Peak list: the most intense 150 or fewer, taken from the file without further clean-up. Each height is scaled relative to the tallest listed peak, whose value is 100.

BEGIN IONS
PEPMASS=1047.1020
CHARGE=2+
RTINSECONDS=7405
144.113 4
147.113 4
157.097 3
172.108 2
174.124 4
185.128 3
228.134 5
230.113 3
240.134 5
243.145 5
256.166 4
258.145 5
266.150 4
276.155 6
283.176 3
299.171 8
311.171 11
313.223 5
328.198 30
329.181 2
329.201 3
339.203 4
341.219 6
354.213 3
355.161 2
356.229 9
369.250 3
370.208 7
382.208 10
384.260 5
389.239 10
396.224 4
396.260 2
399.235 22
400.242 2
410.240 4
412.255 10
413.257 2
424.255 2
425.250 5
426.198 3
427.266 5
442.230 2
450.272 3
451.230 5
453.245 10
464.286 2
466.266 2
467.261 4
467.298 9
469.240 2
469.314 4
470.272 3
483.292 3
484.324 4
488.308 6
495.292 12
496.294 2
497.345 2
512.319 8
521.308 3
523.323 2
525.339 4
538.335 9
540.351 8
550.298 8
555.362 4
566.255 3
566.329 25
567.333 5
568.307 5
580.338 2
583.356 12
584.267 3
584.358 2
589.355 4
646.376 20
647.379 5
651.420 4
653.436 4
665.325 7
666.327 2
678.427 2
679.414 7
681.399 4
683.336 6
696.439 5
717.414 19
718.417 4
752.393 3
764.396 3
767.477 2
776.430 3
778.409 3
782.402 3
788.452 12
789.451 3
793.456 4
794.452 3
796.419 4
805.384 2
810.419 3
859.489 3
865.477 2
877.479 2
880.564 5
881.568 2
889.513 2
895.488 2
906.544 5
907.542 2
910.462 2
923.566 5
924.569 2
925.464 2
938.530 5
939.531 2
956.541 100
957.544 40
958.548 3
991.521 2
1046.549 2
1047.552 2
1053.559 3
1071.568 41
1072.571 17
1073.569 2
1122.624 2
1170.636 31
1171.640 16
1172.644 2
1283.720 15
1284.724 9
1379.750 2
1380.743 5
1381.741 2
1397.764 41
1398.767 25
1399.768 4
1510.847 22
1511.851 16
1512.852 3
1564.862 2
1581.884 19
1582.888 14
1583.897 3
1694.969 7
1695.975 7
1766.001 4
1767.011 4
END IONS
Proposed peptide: GVK[+43.0058]ALAINLVDPAAAGTVIEK (confidence 90%)
Modified residues: carbamylation on K3
Molecular formula: C93H161N25O29
Mass error: +0.1 ppm
Intensity explained: 78%
Bond coverage: 19 of 20
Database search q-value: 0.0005
Measured neutral mass: 2092.189 Da
Stretches of unproven order: G1-V2
Ion assignments: 147.113 y1 | 157.097 b2 | 185.128 int(AL) | 228.134 int(IN) | 230.113 int(AGT) | 240.134 int(PAA) | 243.145 int(K[+43.0058]A) | 256.166 int(ALA) | 258.145 y2-H2O | 276.155 y2 | 299.171 int(AIN) | 311.171 b3-NH3 | 328.198 b3 | 329.181 int(AGTV) | 329.201 b3 iso1 | 341.219 int(INL) | 355.161 int(DPAA) | 356.229 int(K[+43.0058]AL) | 369.250 int(ALAI) | 382.208 b4-NH3 | 389.239 y3 | 399.235 b4 | 400.242 b4 iso1 | 412.255 int(LAIN) | 413.257 int(LAIN) iso1 | 427.266 int(K[+43.0058]ALA) | 442.230 int(NLVD) | 469.240 int(PAAAGT) | 484.324 a5 | 488.308 y4 | 495.292 b5-NH3 | 496.294 b5-NH3 iso1 | 512.319 b5 | 555.362 a6 | 566.329 b6-NH3 | 567.333 b6-NH3 iso1 | 583.356 b6 | 584.358 b6 iso1 | 589.355 y5 | 646.376 y6 | 647.379 y6 iso1 | 678.427 b7-H2O | 679.414 b7-NH3 | 696.439 b7 | 717.414 y7 | 718.417 y7 iso1 | 788.452 y8 | 789.451 y8 iso1 | 793.456 b8-NH3 | 859.489 y9 | 906.544 b9-NH3 | 907.542 b9-NH3 iso1 | 923.566 b9 | 924.569 b9 iso1 | 938.530 y10-H2O | 939.531 y10-H2O iso1 | 956.541 y10 | 957.544 y10 iso1 | 958.548 y10 iso2 | 1053.559 y11-H2O | 1071.568 y11 | 1072.571 y11 iso1 | 1073.569 y11 iso2 | 1170.636 y12 | 1171.640 y12 iso1 | 1172.644 y12 iso2 | 1283.720 y13 | 1284.724 y13 iso1 | 1379.750 y14-H2O | 1380.743 y14-NH3 | 1381.741 y14-NH3 iso1 | 1397.764 y14 | 1398.767 y14 iso1 | 1399.768 y14 iso2 | 1510.847 y15 | 1511.851 y15 iso1 | 1512.852 y15 iso2 | 1564.862 y16-NH3 | 1581.884 y16 | 1582.888 y16 iso1 | 1583.897 y16 iso2 | 1694.969 y17 | 1695.975 y17 iso1 | 1766.001 y18 | 1767.011 y18 iso1

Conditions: Cleaved with trypsin. Note that the data were acquired on Q Exactive HF with HCD fragmentation.